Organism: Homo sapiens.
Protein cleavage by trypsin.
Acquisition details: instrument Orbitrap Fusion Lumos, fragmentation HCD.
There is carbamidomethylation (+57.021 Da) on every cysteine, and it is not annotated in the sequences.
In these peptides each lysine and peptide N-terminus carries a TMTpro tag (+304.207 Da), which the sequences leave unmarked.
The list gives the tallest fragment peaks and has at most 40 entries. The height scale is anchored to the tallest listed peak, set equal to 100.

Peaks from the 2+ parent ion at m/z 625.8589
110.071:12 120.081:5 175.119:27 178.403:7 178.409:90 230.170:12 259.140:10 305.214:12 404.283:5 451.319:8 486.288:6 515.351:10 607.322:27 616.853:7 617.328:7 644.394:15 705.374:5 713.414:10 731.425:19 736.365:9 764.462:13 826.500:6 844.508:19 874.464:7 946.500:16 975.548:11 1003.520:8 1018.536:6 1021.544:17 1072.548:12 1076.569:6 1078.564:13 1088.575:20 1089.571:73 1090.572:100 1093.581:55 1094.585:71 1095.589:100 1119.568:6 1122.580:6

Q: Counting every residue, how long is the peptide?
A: Residue count: 8.

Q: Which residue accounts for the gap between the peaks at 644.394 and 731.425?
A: The gap comes to 87.031. The residue that fits is serine (S), residue mass 87.032.

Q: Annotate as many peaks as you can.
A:
m/z 175.119: y1
m/z 607.322: y5
m/z 736.365: y6
m/z 515.351: b2
m/z 644.394: b3
m/z 731.425: b4
m/z 844.508: b5
m/z 975.548: b6
m/z 259.140: y2-NH3
m/z 713.414: b4-H2O
m/z 826.500: b5-H2O
m/z 616.853: precursor-H2O++
m/z 305.214: intact tag

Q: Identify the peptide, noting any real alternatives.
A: PIESLMTR [confident]

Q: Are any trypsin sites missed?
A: Zero missed sites.

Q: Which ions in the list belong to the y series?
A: y1, y5 and y6.